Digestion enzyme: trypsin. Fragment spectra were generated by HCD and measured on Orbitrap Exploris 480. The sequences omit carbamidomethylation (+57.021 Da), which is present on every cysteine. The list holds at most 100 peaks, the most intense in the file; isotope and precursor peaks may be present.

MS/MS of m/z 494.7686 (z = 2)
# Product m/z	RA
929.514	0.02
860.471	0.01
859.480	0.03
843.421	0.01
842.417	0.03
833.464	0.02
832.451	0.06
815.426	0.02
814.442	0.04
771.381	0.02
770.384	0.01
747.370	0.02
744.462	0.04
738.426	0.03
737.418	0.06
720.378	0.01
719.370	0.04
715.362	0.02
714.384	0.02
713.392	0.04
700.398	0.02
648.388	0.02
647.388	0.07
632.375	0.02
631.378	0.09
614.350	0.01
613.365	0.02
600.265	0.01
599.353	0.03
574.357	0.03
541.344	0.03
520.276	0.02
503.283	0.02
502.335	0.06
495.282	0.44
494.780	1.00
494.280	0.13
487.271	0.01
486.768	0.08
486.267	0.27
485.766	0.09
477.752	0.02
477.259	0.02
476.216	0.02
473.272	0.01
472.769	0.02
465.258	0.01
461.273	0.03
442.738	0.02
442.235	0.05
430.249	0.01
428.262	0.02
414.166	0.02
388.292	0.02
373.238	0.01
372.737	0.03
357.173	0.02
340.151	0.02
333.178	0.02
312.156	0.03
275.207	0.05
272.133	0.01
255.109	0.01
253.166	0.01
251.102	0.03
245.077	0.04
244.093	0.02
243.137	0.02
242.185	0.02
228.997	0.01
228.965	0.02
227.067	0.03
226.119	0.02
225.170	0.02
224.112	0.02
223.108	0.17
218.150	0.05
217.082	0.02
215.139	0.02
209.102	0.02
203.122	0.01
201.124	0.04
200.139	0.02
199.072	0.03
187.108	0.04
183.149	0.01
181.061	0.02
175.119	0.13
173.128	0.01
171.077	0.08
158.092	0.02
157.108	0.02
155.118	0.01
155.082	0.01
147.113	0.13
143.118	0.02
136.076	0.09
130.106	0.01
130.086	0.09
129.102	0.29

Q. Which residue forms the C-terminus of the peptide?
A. That is lysine (K).

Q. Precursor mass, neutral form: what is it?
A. 987.523 Da, where the mass equals 2 times (m/z − 1.00728).

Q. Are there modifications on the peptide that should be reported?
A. No.

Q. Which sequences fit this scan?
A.
#1 EDIENLKK (prob. 99%)

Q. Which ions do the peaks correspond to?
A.
129.10 y1-H2O
130.09 y1-NH3
130.11 y1-H2O isotope
147.11 y1
217.08 a2
227.07 b2-H2O
245.08 b2
275.21 y2
340.15 b3-H2O
372.74 y6++
373.24 y6++ isotope
388.29 y3
430.25 y7++
485.77 precursor-H2O++
502.34 y4
613.37 y5-H2O
614.35 y5-NH3
631.38 y5
744.46 y6

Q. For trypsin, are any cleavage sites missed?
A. Yes; the enzyme missed 1, after K7.

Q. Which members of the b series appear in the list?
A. b2.

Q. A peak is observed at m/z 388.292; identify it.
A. Ion y3 is the peak at m/z 388.292: the last 3 residues (LKK), charge 1+.